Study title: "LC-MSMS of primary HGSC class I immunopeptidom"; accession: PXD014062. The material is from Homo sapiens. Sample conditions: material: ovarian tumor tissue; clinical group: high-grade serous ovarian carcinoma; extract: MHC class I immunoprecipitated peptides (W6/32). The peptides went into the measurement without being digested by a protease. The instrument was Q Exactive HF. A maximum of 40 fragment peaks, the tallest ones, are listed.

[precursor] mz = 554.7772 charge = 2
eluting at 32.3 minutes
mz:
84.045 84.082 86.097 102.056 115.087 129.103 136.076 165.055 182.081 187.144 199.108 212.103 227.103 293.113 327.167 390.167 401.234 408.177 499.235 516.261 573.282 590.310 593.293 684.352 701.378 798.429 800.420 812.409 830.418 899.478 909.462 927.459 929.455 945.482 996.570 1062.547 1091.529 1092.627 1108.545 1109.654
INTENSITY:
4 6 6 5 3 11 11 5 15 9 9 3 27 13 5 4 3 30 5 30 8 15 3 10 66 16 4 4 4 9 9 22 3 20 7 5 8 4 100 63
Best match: RMIDGKPEY
Certainty: confident
PTMs: none; Formula: C48H77N13O15S; Calculated monoisotopic mass: 1107.5383 Da; Intensity explained: 65%; Bond coverage: 6 of 8; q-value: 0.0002; Protein match: Mitochondrial 2-oxoglutarate/malate carrier protein (SLC25A11, Q02978); Protein positions: 251-259; Organism: Homo sapiens; Precursor neutral mass: 1107.540 Da
Peak labels:
84.045	immonium E-H2O
84.082	immonium K-NH3
86.097	immonium L/I
102.056	immonium E
136.076	immonium Y
182.081	y(1)
199.108	internal-PE-CO
227.103	internal-PE
293.113	y(2)-H2O
390.167	y(3)-H2O
401.234	b(3)
408.177	y(3)
499.235	b(4)-NH3
516.261	b(4)
573.282	b(5)
593.293	y(5)
684.352	b(6)-NH3
701.378	b(6)
798.429	b(7)
909.462	b(8)-H2O
1108.545	prec